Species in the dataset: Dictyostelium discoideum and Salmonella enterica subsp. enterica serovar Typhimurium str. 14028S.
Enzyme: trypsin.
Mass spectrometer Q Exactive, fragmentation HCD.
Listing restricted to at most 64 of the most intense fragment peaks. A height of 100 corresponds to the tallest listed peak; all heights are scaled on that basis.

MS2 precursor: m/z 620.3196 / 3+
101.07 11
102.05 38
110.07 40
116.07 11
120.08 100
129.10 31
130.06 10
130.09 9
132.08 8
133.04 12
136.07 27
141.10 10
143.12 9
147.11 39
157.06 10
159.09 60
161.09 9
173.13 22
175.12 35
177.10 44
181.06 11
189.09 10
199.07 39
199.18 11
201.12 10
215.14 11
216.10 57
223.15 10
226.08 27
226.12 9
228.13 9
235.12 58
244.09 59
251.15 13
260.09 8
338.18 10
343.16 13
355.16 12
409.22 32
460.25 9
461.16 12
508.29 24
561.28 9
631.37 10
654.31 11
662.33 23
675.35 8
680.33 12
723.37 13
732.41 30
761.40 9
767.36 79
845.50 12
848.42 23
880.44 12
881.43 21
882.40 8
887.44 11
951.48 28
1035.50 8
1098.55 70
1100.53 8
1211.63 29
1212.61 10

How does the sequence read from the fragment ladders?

With a charge of 3+, the precursor at m/z 620.3196 amounts to 1857.937 Da as a neutral molecule.

The y series is read from the C-terminus and starts from water plus a proton (19.018):
y1 175.12: +156.10 = R
y2 338.18: +163.06 = Y
y3 409.22: +71.04 = A
y4 508.29: +99.07 = V
y5 680.33: +172.04 = D(+57.02)
y6 767.36: +87.03 = S
y7 880.44: +113.08 = L/I
y8 951.48: +71.04 = A
y9 1098.55: +147.07 = F
y10 1211.63: +113.08 = L/I
End of the y ladder to MH+: 647.31 = a stretch that the mass alone does not identify

Reading the b ions from the N-terminus, with a proton (1.007) as the start:
b2 244.09: +243.08 = a gap that may be D + Q, or E + N, or G + W (this step gives no order)
b3 343.16: +99.07 = V
b? 761.40: +418.24 = a stretch that the mass alone does not identify

Given the precursor mass, the b ion at 343.16 and the y ion at 1211.63 break bonds that are 305.16 apart: a stretch that the mass alone does not identify

Result: (243.08 Da)V(305.16 Da)LFALSD(cam)VAYR, incomplete where a mass is shown. L = Leu or Ile.

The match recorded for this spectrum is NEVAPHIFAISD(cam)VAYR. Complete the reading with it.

NE weighs 243.086, for the gap of 243.08.
APH weighs 305.149, for the gap of 305.16.
The peptide's calculated mass is 1857.937 Da.

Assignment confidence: 0.90
Fragment matches: E immonium at 102.05; H immonium at 110.07; F immonium at 120.08; Y immonium at 136.07; int IS-CO at 173.13; y1 at 175.12; int IS at 201.12; a2 at 216.10; int HI-CO at 223.15; b2-H2O at 226.08; b2 at 244.09; int HI at 251.15; int SD(cam) at 260.09; y2 at 338.18; b3 at 343.16; y3 at 409.22; y4 at 508.29; y5-H2O at 662.33; y5 at 680.33; y12++ at 723.37; b7 at 761.40; y6 at 767.36; y7 at 880.44; y8 at 951.48; y9 at 1098.55; y10 at 1211.63